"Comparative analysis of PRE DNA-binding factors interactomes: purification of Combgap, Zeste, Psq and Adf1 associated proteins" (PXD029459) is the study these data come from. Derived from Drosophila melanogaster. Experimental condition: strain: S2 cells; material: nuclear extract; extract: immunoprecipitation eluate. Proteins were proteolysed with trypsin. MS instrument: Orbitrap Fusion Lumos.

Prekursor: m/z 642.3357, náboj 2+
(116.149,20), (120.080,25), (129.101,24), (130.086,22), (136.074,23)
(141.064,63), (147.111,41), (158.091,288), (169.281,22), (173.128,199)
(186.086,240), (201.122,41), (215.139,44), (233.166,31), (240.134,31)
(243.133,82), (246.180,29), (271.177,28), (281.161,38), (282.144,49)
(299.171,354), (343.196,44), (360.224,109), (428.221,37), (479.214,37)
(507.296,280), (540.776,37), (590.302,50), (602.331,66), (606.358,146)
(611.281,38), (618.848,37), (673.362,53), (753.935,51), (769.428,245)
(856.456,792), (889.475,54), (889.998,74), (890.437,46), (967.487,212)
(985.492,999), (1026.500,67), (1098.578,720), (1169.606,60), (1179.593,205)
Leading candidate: NALESYVFNVK
Match probability: 0.99
PTMs: none; Chemical formula: C59H90N14O18; Precursor mass error: +0.9 ppm; Share of listed intensity explained: 81%; Bond coverage: 10 of 10; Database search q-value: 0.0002
Explained peaks: 985.492: y8, 856.456: y7, 1098.578: y9, 299.171: b3, 158.091: a2, 507.296: y4, 769.428: y6, 186.086: b2, 967.487: y8-H2O, 606.358: y5, 360.224: y3, 243.133: int(LE), 1169.606: y10, 282.144: b3-NH3, 343.196: y3-NH3, 215.139: int(LE-CO), 147.111: y1, 281.161: b3-H2O, 428.221: b4, 479.214: int(ESYV), 246.180: y2, 271.177: a3, 120.080: imm(F), 129.101: y1-H2O, 136.074: imm(Y), 130.086: y1-NH3